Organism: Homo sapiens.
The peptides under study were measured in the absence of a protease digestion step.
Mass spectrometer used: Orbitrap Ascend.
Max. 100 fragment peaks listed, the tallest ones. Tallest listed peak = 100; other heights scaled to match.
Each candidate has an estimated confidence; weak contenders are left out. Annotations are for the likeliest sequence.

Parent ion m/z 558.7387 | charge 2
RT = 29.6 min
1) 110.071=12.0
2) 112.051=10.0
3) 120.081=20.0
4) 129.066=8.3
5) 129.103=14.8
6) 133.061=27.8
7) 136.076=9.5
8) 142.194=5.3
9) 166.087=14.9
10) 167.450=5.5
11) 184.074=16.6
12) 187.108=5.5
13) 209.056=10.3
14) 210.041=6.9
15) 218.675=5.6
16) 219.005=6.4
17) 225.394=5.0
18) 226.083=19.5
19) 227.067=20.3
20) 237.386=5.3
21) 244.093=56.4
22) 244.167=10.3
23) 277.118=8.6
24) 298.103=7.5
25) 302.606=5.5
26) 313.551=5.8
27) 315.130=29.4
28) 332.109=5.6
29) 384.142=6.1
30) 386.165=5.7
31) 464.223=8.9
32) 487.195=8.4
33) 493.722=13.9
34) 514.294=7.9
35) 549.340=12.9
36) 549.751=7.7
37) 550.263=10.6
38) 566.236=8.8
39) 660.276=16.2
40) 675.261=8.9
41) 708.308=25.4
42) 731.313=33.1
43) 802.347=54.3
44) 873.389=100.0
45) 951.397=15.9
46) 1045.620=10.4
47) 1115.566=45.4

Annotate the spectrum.
imm(H) (110.071), imm(F) (120.081), int. AG (129.066), y1+ (166.087), b2-H2O+ (226.083), b2-NH3+ (227.067), b2+ (244.093), y2-H2O+ (277.118), b3-NH3+ (298.103), b3+ (315.130), b4+ (386.165), y6+ (660.276), b8+ (708.308), y7+ (731.313), y8+ (802.347), y9+ (873.389), b10+ (951.397)

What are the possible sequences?
  DQAAAGHGNEF | 99%

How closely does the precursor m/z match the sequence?
The m/z calculates to 558.7389, so the error is -0.3 ppm.